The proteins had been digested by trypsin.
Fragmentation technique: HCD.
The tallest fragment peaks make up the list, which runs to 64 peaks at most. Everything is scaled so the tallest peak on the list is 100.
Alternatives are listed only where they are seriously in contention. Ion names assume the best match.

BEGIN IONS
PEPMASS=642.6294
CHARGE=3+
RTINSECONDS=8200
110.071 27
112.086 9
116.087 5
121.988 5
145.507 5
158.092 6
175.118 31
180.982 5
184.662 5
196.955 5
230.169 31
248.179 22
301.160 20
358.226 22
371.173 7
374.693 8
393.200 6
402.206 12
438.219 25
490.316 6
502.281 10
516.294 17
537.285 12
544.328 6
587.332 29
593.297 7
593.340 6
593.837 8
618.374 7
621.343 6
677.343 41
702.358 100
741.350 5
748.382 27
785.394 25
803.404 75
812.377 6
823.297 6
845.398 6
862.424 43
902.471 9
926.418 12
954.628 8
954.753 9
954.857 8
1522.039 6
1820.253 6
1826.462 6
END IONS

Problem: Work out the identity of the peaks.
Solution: 175.118 = y(1), 358.226 = b(1), 516.294 = b(3), 587.332 = b(4), 702.358 = b(5), 803.404 = b(6), 902.471 = b(7), 158.092 = y(1)-NH3, 301.160 = y(3)-H3PO4, 438.219 = y(4)-H3PO4, 537.285 = y(5)-H3PO4, 371.173 = y(7)-H3PO4++, 812.377 = y(8)-H3PO4, 926.418 = y(9)-H3PO4, 785.394 = b(6)-H2O, 110.071 = imm. H, 112.086 = imm. R-NH3, 230.169 = whole tag

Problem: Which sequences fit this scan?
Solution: {"[+229.1629]-QGTADTVNAGM[+15.9949]VHGS[+79.9663]R": "high"}

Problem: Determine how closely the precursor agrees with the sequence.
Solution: A theoretical m/z of 642.6295 puts the error at -0.1 ppm.